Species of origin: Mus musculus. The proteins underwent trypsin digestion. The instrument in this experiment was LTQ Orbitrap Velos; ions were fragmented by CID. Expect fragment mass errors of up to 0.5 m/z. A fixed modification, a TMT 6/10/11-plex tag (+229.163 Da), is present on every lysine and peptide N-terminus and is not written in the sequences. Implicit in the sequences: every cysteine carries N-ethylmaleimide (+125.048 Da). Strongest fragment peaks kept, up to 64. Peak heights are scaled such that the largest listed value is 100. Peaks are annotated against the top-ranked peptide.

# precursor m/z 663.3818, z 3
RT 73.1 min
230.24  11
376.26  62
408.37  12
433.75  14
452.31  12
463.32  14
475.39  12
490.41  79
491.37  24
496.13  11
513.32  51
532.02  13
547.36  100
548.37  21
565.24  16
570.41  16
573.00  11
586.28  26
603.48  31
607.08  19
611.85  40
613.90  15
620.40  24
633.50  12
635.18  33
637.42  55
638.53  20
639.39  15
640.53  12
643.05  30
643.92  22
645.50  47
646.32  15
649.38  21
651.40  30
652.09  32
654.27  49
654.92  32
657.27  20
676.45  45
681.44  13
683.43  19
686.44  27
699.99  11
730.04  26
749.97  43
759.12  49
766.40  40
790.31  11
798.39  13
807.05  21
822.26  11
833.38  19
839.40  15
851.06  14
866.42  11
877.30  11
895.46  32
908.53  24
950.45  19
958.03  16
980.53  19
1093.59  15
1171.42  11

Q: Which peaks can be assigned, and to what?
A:
ion	m/z
y1 +K	376.26
y2 +N	490.41
y3 +F	637.42
y4 +E	766.40
y5 +E	895.46
y9 2+	654.27
b3 +IGL	513.32
b5 +PA	681.44
b7 +NA	866.42
b7 2+	433.75
b8 +N	980.53
b9 +L	1093.59
b9 2+	547.36
b10 2+ +E	611.85
b11 2+ +E	676.45
b12 2+ +F	749.97
b13 2+ +N	807.05
y2 M+1	491.37
y3 M+1	638.53

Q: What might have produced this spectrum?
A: IGLPANANLEEFNK
Chance of being right: 99%

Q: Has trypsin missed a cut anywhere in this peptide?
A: It has none.

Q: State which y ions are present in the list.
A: y1, y2, y3, y4, y5 and y9.

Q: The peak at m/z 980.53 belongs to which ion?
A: Assignment for m/z 980.53: b8, i.e. the first 8 residues (IGLPANAN), charge 1+.